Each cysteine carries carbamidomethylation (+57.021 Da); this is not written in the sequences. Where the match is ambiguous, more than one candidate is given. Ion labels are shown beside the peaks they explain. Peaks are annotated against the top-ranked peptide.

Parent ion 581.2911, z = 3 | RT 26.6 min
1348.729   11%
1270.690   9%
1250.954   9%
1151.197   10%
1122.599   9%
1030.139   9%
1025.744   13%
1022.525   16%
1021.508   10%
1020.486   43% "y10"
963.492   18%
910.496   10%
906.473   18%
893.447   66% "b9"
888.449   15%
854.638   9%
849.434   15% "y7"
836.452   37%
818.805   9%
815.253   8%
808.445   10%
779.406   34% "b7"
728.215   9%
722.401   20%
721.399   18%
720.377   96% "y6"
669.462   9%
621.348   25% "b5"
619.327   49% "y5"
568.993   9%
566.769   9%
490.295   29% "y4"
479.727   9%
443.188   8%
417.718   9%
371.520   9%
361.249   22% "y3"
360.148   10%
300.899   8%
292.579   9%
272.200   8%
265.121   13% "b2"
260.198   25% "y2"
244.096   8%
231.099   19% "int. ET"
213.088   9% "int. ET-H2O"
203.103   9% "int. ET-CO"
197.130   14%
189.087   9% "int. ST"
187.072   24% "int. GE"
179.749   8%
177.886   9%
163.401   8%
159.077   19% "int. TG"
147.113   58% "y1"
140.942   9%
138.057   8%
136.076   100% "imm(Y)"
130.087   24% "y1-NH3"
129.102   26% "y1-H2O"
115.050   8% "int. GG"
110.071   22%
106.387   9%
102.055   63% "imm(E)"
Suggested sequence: YTRISTGGGETEETLK
Reliability: confident, 99%
Mods: none | Calculated mass: 1740.8530 Da | Mass error: -0.9 ppm | Intensity explained: 63% | Protein match: Periostin (POSTN, Q15063) | Protein's organism: Homo sapiens | Observed mass: 1740.851 Da | Residues whose order the peaks leave open: Y1-T2, R3-S5

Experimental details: Species sampled: Homo sapiens. Enzyme used for proteolysis: trypsin. MS2 fragmentation method: HCD.